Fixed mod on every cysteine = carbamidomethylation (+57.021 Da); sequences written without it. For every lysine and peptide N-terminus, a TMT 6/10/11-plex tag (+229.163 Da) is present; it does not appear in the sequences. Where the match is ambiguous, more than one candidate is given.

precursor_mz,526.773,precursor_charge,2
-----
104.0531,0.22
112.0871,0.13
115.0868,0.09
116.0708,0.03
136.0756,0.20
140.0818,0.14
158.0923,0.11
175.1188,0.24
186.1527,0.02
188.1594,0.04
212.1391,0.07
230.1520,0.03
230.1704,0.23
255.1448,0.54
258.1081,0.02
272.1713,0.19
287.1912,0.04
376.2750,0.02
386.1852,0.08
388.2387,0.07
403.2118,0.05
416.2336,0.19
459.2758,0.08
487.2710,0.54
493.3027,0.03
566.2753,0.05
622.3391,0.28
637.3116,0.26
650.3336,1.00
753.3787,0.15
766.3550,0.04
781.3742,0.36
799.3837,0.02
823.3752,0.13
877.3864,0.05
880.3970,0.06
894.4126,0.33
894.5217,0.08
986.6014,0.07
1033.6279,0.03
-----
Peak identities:
y1: 175.1188
y2: 272.1713
y3: 403.2118
y4: 566.2753
y5: 637.3116
y6: 766.3550
b1: 287.1912
b2: 416.2336
b3: 487.2710
b4: 650.3336
b5: 781.3742
y1-17: 158.0923
y2-17: 255.1448
y3-17: 386.1852
a2: 388.2387
a3: 459.2758
a4: 622.3391
a5: 753.3787
imm(M): 104.0531
imm(R-17): 112.0871
imm(Y): 136.0756
whole tag: 230.1704
Assignment: GEAYMPR (high)
PTMs: only the fixed ones; Monoisotopic mass: 1051.5324 Da; Share of listed intensity explained: 80%; Backbone bonds with an ion: 6 of 6; Neutral mass: 1051.531 Da; Order not shown by the fragments: none

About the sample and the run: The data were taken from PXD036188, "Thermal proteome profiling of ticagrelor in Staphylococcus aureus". Species: Staphylococcus aureus. Conditions of this sample: tmt mix: ticagrelor doses and temperatures (2D thermal proteome profiling). The proteins had been digested by trypsin. What were the spectra measured on? Q Exactive.